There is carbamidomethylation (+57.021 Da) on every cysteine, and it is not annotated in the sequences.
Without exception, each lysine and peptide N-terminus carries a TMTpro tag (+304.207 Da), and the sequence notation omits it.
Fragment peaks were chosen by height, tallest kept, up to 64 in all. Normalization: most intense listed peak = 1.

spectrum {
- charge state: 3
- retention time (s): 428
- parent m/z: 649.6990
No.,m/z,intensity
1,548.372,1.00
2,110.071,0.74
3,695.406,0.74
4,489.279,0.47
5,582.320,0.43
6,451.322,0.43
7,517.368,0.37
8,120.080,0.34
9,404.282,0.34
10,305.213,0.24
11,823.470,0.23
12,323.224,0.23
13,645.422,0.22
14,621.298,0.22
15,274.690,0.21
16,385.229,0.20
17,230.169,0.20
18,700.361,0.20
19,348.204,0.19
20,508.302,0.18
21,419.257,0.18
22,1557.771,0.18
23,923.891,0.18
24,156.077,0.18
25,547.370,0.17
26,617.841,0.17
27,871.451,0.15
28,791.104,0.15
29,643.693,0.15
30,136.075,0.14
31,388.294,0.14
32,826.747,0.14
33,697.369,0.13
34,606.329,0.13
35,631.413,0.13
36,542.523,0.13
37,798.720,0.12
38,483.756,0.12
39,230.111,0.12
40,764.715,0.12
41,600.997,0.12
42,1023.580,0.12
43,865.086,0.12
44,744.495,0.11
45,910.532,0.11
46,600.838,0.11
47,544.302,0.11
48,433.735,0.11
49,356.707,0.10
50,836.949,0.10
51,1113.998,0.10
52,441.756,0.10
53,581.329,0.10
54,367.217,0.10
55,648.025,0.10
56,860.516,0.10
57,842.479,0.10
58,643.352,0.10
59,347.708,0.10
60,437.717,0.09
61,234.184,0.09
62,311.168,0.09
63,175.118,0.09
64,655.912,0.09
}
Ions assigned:
imm. Y: 136.075
y(2)²⁺: 274.690
tag ion: 305.213
y(3)²⁺: 348.204
b(1): 419.257
y(1): 451.322
y(2): 548.372
b(2): 582.320
y(8)-H2O²⁺: 617.841
y(3)-CH4SO: 631.413
precursor-H2O³⁺: 643.693
b(3): 695.406
b(4): 823.470
y(5)-CH4SO: 860.516
b(6): 1023.580
Call: NYIQSLTQM[Oxidation]PK
Confidence in the match: 0.99
Chemical formula: C74[13C]14H145N17[15N]4O25S
Calculated mass: 1946.0792 Da
Precursor mass error: -2.1 ppm
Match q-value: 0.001
Observed mass: 1946.075 Da
Residues the ladder does not order: S5-L6, T7-Q8

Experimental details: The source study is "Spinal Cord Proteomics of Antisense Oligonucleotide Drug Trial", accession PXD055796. The origin of the sample is Homo sapiens. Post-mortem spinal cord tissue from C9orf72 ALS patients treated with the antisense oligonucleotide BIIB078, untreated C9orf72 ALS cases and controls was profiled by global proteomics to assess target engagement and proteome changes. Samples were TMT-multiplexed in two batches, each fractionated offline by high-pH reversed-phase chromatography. Recorded for this sample: run type: fraction series; material: spinal cord tissue; extract: high-pH reversed-phase peptide fraction; fraction: 24. Peptides were produced with trypsin as the protease. Spectra from Orbitrap Astral, fragmentation method HCD.